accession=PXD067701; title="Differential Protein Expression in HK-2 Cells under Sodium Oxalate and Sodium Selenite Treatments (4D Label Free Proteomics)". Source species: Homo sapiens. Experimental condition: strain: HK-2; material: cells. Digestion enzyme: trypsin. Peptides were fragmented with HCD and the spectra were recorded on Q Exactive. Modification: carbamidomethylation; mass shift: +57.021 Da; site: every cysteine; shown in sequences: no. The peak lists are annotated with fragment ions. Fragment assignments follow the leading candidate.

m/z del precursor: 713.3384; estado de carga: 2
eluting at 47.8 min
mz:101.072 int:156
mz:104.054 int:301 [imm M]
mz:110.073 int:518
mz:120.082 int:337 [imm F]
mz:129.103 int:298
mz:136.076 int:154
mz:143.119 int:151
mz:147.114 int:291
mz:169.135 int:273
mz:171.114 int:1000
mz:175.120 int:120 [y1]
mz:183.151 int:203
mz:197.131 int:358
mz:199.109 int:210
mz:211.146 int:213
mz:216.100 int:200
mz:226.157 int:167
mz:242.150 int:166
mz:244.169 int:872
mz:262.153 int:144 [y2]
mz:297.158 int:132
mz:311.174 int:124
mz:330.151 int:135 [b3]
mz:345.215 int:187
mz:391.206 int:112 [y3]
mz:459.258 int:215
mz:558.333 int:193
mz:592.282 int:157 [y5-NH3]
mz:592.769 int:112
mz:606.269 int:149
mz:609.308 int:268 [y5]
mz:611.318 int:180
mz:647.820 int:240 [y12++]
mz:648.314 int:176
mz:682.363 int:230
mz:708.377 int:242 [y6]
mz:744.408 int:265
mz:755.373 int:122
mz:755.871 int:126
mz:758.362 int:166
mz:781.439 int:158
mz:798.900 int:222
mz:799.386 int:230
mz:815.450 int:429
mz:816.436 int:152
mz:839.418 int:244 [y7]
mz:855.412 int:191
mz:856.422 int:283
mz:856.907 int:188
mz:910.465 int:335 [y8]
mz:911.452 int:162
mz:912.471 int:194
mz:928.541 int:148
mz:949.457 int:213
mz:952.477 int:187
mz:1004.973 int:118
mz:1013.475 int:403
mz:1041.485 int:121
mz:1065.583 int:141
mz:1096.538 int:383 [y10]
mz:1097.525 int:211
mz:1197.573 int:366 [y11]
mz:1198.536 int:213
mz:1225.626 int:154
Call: MPTGEAMVAFESR
P(correct): 99%
Monoisotopic mass: 1424.6428 Da
Precursor error: +13.6 ppm
Bonds covered: 10 of 12
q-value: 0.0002
Protein: RNA-binding protein 12 (RBM12, Q9NTZ6)
Location: 895-907
Protein's organism: Homo sapiens
Neutral mass: 1424.662 Da
Peptide ends: one end was not made by the enzyme
Order not fixed by the main ion series: G4-E5, A9-F10